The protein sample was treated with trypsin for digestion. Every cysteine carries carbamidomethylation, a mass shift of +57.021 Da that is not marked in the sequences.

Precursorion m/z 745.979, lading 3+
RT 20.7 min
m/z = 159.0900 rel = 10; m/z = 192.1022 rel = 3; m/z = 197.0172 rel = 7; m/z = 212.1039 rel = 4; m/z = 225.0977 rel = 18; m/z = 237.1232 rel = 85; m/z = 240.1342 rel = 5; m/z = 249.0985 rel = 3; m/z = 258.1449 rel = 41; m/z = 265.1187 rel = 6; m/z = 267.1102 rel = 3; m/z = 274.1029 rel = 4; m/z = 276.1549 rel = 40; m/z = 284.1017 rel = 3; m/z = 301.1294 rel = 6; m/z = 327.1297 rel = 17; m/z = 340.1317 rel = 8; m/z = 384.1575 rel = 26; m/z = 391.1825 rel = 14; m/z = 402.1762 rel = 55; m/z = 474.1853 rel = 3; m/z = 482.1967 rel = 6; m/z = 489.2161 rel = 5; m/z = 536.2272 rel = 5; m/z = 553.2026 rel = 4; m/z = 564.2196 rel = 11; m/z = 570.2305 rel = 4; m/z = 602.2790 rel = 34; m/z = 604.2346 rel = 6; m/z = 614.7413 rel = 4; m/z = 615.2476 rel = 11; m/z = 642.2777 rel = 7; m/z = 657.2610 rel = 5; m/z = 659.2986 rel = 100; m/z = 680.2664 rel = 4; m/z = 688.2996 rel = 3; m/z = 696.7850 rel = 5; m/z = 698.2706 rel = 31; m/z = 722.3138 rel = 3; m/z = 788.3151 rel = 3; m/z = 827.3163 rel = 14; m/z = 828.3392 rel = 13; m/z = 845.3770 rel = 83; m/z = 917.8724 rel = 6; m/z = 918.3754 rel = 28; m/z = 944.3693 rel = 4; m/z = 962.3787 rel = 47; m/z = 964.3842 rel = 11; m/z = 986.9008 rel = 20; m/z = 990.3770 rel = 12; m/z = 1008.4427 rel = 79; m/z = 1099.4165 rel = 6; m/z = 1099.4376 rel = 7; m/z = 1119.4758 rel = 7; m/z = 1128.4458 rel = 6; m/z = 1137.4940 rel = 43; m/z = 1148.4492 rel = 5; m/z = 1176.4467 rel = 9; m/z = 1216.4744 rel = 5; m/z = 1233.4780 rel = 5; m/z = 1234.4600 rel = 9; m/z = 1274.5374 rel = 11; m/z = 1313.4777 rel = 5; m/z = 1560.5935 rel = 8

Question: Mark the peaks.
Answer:
159.0900 Imm-W
212.1039 internal PN
225.0977 internal HS
237.1232 a2
249.0985 internal HE-18
258.1449 y2-18
265.1187 b2
267.1102 internal HE
274.1029 internal SDA
276.1549 y2
301.1294 internal YH
327.1297 internal PND
391.1825 y3
402.1762 b3
489.2161 b4
602.2790 y5
604.2346 b5
614.7413 b11^2
642.2777 y6-17
657.2610 b6-18
659.2986 y6
828.3392 y7-17
845.3770 y7
917.8724 y16^2
944.3693 b9-18
962.3787 b9
1008.4427 y8
1099.4376 b10
1119.4758 y9-18
1137.4940 y9
1274.5374 y10

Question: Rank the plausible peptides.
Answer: TYHSDAATDHEYWGPNDEK - 99%

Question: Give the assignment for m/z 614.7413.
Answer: Ion: b11^2. m/z: 614.7413. Corresponds to the first 11 residues (TYHSDAATDHE), charge 2+.

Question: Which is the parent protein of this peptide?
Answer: Methyltransferase (SMACR_07622, A0A8S8ZDI5), residues 119 to 137.

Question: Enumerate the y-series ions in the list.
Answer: y2, y3, y5, y6, y7, y8, y9, y10 and y16.